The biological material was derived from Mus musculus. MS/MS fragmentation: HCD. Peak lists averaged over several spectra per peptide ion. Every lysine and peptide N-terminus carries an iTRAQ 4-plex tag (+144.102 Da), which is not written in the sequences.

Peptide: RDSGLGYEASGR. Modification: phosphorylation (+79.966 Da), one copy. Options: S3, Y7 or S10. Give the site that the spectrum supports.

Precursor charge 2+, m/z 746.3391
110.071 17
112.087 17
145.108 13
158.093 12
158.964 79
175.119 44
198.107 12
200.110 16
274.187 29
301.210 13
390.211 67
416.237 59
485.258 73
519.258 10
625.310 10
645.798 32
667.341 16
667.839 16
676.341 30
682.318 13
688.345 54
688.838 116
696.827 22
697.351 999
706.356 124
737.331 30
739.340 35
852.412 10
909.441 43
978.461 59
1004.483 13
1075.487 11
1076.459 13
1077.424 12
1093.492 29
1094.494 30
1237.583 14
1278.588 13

It is on S3, making the peptide RDS(ph)GLGYEASGR. The ions y6 at 682.318, y7 at 739.340 and y9 at 909.441 fit S3 and not Y7. The ion evidence from y4 at 390.211, y7 at 739.340 and y9 at 909.441 matches a modified S3 and not a modification on S10.

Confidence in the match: very high
Peak assignments:
175.12 → y1
390.21 → y4
519.26 → y5
682.32 → y6
739.34 → y7
852.41 → y8
909.44 → y9
1076.46 → y10
301.21 → b1
416.24 → b2
158.09 → y1-NH3
978.46 → y10-H3PO4
1093.49 → y11-H3PO4
485.26 → b3-H3PO4
1004.48 → b8-H3PO4
697.35 → precursor-H3PO4++
737.33 → precursor-H2O++
112.09 → R-NH3 immonium
145.11 → intact tag
1094.49 → y11-H3PO4 13C